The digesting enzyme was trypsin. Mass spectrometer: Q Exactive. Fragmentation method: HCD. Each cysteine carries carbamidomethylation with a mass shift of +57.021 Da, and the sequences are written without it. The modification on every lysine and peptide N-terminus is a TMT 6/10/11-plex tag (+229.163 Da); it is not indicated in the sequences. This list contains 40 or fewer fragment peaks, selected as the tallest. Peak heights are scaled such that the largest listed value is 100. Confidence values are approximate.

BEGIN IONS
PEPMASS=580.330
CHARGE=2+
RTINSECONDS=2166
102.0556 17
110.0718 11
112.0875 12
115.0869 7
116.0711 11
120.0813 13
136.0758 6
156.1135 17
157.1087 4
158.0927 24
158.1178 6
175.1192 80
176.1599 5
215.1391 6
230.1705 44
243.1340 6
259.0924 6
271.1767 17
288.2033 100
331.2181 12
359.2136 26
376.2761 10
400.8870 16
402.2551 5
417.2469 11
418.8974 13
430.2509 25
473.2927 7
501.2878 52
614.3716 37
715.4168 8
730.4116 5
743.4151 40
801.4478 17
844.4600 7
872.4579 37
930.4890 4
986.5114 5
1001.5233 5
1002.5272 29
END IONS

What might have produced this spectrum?
EAALEELR
How sure: 0.99

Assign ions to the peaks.
102.0556 = E immonium; 112.0875 = R-17 immonium; 157.1087 = y1-18; 158.0927 = y1-17; 175.1192 = y1; 215.1391 = internal LE-28; 230.1705 = tag ion; 243.1340 = internal LE; 259.0924 = internal EE; 271.1767 = y2-17; 288.2033 = y2; 331.2181 = a1; 359.2136 = b1; 402.2551 = a2; 417.2469 = y3; 430.2509 = b2; 473.2927 = a3; 501.2878 = b3; 614.3716 = b4; 715.4168 = a5; 730.4116 = y6; 743.4151 = b5; 801.4478 = y7; 844.4600 = a6; 872.4579 = b6

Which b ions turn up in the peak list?
b1, b2, b3, b4, b5 and b6.

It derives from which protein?
Ligand-dependent nuclear receptor-interacting factor 1 (Lrif1, Q8CDD9), residues 741 to 748.

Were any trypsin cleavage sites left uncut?
No missed cleavages.

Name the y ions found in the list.
y1, y2, y3, y6 and y7.